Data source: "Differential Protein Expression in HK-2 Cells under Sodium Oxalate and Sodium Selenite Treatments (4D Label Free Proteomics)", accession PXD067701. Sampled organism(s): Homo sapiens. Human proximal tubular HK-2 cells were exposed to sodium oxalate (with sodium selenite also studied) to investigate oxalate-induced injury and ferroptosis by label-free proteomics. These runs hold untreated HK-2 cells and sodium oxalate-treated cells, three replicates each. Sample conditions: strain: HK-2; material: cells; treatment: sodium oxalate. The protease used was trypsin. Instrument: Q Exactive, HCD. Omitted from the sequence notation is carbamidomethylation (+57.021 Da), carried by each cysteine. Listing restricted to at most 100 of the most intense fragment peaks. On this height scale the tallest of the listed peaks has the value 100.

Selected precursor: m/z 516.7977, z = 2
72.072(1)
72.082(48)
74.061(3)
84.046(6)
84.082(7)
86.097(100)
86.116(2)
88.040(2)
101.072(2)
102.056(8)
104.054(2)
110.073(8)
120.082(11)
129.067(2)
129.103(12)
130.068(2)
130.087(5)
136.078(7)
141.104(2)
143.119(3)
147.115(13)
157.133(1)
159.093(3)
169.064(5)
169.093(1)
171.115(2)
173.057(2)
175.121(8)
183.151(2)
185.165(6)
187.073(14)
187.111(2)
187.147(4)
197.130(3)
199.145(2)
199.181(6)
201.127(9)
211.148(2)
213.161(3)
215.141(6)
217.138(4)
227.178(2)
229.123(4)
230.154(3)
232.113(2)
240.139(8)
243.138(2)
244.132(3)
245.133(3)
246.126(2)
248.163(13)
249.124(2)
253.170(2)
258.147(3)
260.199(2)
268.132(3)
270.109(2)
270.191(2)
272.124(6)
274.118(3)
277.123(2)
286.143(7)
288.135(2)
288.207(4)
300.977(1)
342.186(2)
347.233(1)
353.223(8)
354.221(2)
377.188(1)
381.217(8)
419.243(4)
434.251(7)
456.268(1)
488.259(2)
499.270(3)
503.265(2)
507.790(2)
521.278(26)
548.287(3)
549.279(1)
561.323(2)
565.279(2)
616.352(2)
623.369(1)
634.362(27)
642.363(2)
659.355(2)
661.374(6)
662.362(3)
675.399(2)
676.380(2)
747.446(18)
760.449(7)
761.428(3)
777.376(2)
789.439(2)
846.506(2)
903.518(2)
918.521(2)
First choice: EGVLLSWTK (confidence 0.99)
Matched intensity: 64% | Cleavages seen: 6 of 8 | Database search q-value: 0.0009 | Measured neutral mass: 1031.581 Da | Termini: one end was not made by the enzyme
Annotated peaks: 147.12: y(1), 248.16: y(2), 521.28: y(4), 634.36: y(5), 747.45: y(6), 846.51: y(7), 187.07: b(2), 286.14: b(3), 129.10: y(1)-H2O, 130.09: y(1)-NH3, 230.15: y(2)-H2O, 503.27: y(4)-H2O, 616.35: y(5)-H2O, 169.06: b(2)-H2O, 268.13: b(3)-H2O, 381.22: b(4)-H2O, 102.06: a(1), 258.15: a(3), 507.79: parent-H2O++, 185.17: int(VL-CO), 199.18: int(LL-CO), 201.13: int(LS), 213.16: int(VL), 227.18: int(LL), 288.14: int(WT), 72.08: Imm-V, 74.06: Imm-T, 84.05: Imm-E-H2O, 84.08: Imm-K-NH3, 86.10: Imm-L/I, 159.09: Imm-W